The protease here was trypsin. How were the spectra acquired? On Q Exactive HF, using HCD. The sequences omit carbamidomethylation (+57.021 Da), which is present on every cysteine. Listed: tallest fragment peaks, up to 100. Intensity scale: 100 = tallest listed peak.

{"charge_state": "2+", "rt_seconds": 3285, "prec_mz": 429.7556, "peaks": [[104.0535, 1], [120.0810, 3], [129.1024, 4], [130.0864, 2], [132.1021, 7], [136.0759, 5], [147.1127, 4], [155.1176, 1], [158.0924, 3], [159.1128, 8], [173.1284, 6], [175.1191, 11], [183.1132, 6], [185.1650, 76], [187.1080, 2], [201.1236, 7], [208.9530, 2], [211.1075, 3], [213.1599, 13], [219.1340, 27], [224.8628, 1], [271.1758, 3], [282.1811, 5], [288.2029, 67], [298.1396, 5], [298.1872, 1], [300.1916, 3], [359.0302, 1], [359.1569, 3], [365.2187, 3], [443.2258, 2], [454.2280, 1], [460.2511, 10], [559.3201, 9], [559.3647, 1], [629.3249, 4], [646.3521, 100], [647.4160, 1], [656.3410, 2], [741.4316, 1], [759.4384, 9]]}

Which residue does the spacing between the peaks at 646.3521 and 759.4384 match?
A residue mass of 113.0841, that of leucine or isoleucine (L/I), matches the observed gap of 113.0863.

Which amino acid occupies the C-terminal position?
R = arginine.

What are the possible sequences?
{"VISVGDLR": "99%"}

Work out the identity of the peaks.
y1-17: 158.0924
internal SV-28: 159.1128
internal IS-28: 173.1284
y1: 175.1191
internal IS-18: 183.1132
a2: 185.1650
internal SV: 187.1080
internal IS: 201.1236
b2: 213.1599
y2-17: 271.1758
b3-18: 282.1811
y2: 288.2029
b3: 300.1916
internal SVGD: 359.1569
y4-17: 443.2258
y4: 460.2511
y5: 559.3201
y6-17: 629.3249
y6: 646.3521
y7-18: 741.4316
y7: 759.4384

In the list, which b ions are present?
b2 and b3.